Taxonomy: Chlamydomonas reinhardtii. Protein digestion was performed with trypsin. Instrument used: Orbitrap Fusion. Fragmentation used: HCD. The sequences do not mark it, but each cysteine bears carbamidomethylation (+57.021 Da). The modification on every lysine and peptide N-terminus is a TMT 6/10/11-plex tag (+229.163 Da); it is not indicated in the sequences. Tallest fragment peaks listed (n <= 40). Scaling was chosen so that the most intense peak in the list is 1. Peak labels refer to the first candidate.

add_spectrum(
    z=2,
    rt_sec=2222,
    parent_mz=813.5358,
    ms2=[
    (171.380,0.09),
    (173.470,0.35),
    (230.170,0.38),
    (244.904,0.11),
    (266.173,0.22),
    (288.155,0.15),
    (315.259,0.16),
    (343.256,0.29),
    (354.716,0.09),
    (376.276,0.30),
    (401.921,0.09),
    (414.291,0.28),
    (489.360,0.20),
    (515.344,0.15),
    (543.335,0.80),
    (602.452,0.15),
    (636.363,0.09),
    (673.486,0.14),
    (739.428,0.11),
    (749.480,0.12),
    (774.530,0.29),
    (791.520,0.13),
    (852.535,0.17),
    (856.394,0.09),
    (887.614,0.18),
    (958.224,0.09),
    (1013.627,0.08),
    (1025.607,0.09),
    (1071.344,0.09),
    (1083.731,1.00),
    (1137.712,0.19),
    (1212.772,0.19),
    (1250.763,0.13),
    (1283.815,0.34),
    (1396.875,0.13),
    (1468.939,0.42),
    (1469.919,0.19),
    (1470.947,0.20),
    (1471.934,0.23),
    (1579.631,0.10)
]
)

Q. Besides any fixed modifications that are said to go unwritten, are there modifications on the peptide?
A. No, there is none to report.

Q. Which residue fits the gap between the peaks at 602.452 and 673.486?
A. Peak-to-peak difference 71.034; matches alanine (A), residue mass 71.037.

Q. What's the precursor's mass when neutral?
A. From (m/z − 1.00728) × 2 we get 1625.057 Da.

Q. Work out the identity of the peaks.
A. {"cleaved tag": 230.170, "a1": 315.259, "b1": 343.256, "y1": 376.276, "b2": 414.291, "y2": 489.360, "a3": 515.344, "b3": 543.335, "y3": 602.452, "y4": 673.486, "y5": 774.530, "b6": 852.535, "y6": 887.614, "y8": 1083.731, "b9": 1137.712, "y9": 1212.772, "y10": 1283.815}

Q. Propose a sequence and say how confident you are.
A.
- LAEPVLTALLK 99%

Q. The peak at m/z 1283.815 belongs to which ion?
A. It is y10 at m/z 1283.815: the last 10 residues (AEPVLTALLK), charge 1+.

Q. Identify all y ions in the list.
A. y1, y2, y3, y4, y5, y6, y8, y9 and y10.

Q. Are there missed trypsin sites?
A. No missed sites.